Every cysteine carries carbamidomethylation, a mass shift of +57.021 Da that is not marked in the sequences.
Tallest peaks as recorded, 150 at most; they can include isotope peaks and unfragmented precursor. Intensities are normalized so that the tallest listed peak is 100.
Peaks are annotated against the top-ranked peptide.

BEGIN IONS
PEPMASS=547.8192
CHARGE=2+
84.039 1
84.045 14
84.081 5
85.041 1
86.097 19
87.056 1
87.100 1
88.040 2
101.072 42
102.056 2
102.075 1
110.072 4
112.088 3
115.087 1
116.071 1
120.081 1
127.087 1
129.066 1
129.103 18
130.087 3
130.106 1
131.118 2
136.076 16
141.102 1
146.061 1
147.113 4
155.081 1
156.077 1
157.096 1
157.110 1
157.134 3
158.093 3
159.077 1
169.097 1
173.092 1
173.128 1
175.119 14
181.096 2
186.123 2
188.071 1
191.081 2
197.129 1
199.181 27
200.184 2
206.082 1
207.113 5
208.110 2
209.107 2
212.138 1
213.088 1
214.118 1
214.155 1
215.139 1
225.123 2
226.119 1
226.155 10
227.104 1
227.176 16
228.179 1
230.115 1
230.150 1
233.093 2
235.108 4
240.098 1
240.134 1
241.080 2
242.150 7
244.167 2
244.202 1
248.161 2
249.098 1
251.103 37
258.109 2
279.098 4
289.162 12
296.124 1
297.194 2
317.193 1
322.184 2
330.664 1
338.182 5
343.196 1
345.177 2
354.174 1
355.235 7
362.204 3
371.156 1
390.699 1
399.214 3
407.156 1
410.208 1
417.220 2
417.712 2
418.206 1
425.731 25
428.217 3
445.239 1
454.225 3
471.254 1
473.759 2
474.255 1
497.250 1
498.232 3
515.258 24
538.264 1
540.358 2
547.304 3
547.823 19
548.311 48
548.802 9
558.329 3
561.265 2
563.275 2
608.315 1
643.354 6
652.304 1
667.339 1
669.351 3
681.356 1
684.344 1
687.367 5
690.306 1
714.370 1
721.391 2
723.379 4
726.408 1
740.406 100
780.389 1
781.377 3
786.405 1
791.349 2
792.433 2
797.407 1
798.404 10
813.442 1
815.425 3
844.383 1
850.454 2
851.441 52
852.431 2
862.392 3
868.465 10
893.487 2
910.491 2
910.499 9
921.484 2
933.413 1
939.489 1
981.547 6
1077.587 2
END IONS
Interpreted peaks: 740.41: y6, 851.44: y7-NH3, 101.07: Q immonium, 199.18: a2, 425.73: y7-H2O^2+, 515.26: y4, 86.10: L/I immonium, 547.82: prec^2+, 227.18: b2, 84.05: E-H2O immonium, 175.12: y1, 289.16: y2, 226.16: internal PK, 868.47: y7, 242.15: internal LQ, 355.24: b3, 981.55: y8, 643.35: y5, 84.08: K-NH3 immonium, 723.38: y6-NH3, 158.09: y1-NH3, 498.23: y4-NH3, 112.09: R-NH3 immonium, 200.18: a2 M+1, 850.45: y7-H2O, 322.18: y5^2+, 102.06: E immonium, 228.18: b2 M+1, 226.12: internal QP, 102.08: Q immonium M+1, 87.06: N immonium, 87.10: L/I immonium M+1, 227.10: internal PE, 418.21: y3, 497.25: y4-H2O, 214.16: internal LQ-CO, 157.11: y1-H2O
ID: LLQPKPENR
Reliability: very high
Modifications: none; Monoisotopic mass: 1093.6244 Da; Error: -0.5 ppm; Bond coverage: 8 of 8; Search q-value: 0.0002; Organism: Sordaria macrospora

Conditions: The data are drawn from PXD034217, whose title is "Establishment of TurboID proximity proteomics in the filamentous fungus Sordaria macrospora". The sample under study is from Sordaria macrospora. Conditions of this sample: material: mycelium; medium: Sordaria Westergaard's medium with 50 nM biotin and 40 mg/L arginine; time: 4 days growth; treatment: biotin boost 10 µM, 30 min; extract: biotin affinity purification (Strep-Tactin). enzyme=trypsin. Data acquired on Q Exactive HF. Where isotope peaks gave a fragment's charge, it was converted to its singly charged m/z.